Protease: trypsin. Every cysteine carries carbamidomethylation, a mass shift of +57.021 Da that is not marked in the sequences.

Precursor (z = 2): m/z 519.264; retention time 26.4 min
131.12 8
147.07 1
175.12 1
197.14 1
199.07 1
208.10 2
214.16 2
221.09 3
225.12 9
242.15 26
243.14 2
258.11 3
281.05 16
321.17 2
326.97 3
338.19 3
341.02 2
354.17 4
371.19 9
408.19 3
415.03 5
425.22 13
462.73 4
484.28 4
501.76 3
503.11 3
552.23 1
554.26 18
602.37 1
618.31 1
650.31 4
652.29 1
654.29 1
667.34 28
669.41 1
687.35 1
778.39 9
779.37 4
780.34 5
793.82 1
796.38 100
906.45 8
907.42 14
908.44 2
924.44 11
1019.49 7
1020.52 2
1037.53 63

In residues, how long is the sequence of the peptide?
8 amino acid residues.

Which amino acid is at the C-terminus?
The residue is arginine (R).

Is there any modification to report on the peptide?
Negative.

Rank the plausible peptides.
LQELESYR (prob. 99%)

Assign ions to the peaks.
796.38 [y6], 1037.53 [p], 667.34 [y5], 242.15 [b2], 554.26 [y4], 907.42 [y7-NH3], 425.22 [y3], 924.44 [y7], 371.19 [b3], 778.39 [y6-H2O], 225.12 [b2-NH3], 484.28 [b4], 462.73 [y7 2+], 779.37 [y6-NH3], 650.31 [y5-NH3], 354.17 [b3-NH3], 258.11 [int QE], 338.19 [y2], 408.19 [y3-NH3], 908.44 [y7-NH3 M+1], 214.16 [a2], 175.12 [y1]

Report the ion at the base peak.
The ion observed at m/z 796.38 is y6. It represents the last 6 residues (ELESYR), charge 1+.

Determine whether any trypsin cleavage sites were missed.
Missed sites: 0.

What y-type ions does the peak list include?
y1, y2, y3, y4, y5, y6 and y7.